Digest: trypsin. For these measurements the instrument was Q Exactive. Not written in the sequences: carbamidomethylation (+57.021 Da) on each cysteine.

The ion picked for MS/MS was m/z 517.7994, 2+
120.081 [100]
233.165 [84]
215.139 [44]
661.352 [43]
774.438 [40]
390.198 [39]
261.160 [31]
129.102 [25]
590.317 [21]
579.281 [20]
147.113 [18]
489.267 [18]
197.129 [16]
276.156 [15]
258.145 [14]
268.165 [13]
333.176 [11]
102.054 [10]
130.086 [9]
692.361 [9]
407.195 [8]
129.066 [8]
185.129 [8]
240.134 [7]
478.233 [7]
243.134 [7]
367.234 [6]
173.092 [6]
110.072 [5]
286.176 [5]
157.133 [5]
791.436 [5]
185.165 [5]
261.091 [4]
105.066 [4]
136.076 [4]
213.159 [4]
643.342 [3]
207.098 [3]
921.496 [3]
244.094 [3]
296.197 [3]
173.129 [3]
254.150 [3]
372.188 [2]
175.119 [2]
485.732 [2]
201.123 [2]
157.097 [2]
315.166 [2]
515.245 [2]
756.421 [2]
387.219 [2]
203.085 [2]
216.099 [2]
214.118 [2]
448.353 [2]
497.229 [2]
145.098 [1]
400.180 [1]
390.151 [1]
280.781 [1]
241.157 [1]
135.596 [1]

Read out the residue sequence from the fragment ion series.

The precursor ion (m/z 517.7994, charge 2+) has a neutral mass of 1033.584 Da.

Stepping through the y ions from the C-terminus, beginning from water plus a proton (19.018):
y1 147.113: +128.095 = K
y2 276.156: +129.043 = E
y3 333.176: +57.020 = G
y4 390.198: +57.022 = G
y5 489.267: +99.069 = V
y6 590.317: +101.050 = T
y7 661.352: +71.035 = A
y8 774.438: +113.086 = L/I
Delta mass, final y ion to intact peptide (MH+): 260.15 = possibly F + L/I

Result: [260.15 Da]LATVGGEK, incomplete where a mass is shown. Mass does not tell L from I, so L stands for either.

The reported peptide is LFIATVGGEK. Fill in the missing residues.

The gap of 260.15 is LF, calculated 260.152.
Calculated mass 1033.581 Da; observed 1033.584 Da.

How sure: very strong, 99%
Interpreted peaks: 102.054 Imm-E, 120.081 Imm-F, 129.102 y1-H2O, 130.086 y1-NH3, 145.098 int. AT-CO, 147.113 y1, 157.097 int. VG, 157.133 int. IA-CO, 173.092 int. AT, 173.129 int. TV-CO, 185.129 int. IA, 201.123 int. TV, 214.118 int. VGG, 233.165 a2, 244.094 int. GGE, 258.145 y2-H2O, 261.160 b2, 268.165 int. IAT-H2O, 276.156 y2, 286.176 int. IAT, 315.166 y3-H2O, 333.176 y3, 372.188 y4-H2O, 390.198 y4, 489.267 y5, 590.317 y6, 643.342 y7-H2O, 661.352 y7, 756.421 y8-H2O, 774.438 y8